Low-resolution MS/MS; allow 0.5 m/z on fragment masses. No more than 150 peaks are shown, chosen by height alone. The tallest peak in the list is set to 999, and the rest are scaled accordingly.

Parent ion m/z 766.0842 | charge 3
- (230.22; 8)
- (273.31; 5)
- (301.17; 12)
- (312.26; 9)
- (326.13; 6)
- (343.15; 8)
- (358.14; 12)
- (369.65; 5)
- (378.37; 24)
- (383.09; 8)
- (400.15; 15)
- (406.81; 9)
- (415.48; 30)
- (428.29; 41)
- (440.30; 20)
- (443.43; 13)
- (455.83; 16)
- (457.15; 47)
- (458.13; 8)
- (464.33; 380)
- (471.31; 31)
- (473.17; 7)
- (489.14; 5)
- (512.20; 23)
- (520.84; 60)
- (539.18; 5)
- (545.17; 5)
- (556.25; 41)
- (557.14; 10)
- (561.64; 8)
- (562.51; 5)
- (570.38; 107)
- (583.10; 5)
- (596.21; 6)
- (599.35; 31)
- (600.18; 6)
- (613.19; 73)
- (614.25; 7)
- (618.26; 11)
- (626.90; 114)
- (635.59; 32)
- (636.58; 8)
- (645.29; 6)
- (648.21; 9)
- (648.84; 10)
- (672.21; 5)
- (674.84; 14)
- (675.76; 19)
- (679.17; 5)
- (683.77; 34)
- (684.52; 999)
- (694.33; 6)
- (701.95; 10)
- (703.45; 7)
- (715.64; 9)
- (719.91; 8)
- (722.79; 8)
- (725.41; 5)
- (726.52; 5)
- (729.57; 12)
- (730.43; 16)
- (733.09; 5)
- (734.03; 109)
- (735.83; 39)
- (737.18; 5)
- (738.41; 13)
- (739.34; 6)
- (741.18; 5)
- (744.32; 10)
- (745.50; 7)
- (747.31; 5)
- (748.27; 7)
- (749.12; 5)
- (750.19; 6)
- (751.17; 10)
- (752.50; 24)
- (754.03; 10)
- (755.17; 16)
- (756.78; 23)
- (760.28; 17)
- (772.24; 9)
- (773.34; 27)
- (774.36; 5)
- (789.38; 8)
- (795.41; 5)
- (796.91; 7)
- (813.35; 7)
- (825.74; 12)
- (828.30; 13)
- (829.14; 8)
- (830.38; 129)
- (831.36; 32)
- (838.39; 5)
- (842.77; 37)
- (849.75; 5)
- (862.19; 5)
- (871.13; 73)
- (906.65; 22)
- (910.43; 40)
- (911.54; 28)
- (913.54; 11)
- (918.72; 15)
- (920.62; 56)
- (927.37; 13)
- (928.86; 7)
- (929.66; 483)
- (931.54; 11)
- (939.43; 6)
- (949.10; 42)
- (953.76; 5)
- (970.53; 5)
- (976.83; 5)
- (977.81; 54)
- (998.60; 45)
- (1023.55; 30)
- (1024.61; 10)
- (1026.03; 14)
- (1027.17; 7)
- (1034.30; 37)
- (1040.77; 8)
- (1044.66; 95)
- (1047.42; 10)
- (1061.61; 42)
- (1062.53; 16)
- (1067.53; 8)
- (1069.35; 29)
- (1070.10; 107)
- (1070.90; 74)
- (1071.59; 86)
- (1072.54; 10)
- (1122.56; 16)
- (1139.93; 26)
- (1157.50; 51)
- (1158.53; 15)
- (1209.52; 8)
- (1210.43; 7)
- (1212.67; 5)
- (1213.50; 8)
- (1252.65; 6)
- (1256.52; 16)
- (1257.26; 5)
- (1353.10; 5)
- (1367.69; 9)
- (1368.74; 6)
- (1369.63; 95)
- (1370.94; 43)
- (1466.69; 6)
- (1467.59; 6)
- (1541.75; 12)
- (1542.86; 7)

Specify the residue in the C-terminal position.
Arginine (R)

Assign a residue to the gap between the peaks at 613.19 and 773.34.
The residue matching the gap of 160.15 is cysteine (C) with carbamidomethylation, residue mass 160.03.

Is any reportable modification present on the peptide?
Yes, a TMT 6/10/11-plex tag on the N-terminus and carbamidomethylation on C14.

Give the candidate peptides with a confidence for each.
[+229.1629]-AGIQRGDLVLDVGC[+57.0215]GVGGPAR 0.99

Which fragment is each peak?
457.15,y5
556.25,y6
613.19,y7
773.34,y8
830.38,y9
1157.50,y12
1369.63,y14
998.60,y20^2
471.31,b3
599.35,b4
464.33,b7^2
520.84,b8^2
626.90,b10^2
684.52,b11^2
734.03,b12^2
871.13,b15^2
920.62,b16^2
949.10,b17^2
1061.61,b20^2
910.43,b7-17
1023.55,b8-17
570.38,b9^2 or y12-18^2
458.13,y5 isotope
557.14,y6 isotope
600.18,b4 isotope
614.25,y7 isotope
774.36,y8 isotope
831.36,y9 isotope
1024.61,b8-17 isotope
1158.53,y12 isotope

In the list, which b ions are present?
b3, b4, b7, b8, b10, b11, b12, b15, b16, b17 and b20.

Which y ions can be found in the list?
y5, y6, y7, y8, y9, y12, y14 and y20.

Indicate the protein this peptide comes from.
Sterol 24-C-methyltransferase ERG6 (ERG6, P25087), residues 115 to 135.